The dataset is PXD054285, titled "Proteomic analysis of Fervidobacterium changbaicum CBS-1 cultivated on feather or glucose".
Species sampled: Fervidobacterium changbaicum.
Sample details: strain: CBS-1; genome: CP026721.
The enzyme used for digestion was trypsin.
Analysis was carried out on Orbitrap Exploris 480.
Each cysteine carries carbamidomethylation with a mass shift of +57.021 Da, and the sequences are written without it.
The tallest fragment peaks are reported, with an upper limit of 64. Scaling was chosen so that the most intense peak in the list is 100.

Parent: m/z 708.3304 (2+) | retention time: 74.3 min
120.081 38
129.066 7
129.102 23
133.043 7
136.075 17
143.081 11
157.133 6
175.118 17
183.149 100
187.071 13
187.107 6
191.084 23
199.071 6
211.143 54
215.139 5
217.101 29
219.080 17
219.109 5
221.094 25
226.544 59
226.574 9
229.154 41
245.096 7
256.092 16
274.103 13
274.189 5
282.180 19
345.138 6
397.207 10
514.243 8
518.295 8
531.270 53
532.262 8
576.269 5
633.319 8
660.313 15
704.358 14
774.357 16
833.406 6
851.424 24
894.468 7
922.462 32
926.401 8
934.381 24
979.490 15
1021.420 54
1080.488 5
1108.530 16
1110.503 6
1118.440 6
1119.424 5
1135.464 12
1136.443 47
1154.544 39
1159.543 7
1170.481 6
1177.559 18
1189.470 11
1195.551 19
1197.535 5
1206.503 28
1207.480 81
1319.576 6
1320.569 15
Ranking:
* KFLEDAFAGESMA: 99%
PTMs: none
Error: +1.7 ppm
Bond coverage: 8 of 12
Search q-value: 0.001
Cleavage: one end was not made by the enzyme
Residues whose order the peaks leave open: K1-E4, M12-A13
Identified fragments: 120.081 imm. F | 221.094 y2 | 518.295 b4 | 633.319 b5 | 704.358 b6 | 851.424 b7 | 894.468 a8 | 922.462 b8 | 979.490 b9 | 1108.530 b10 | 1195.551 b11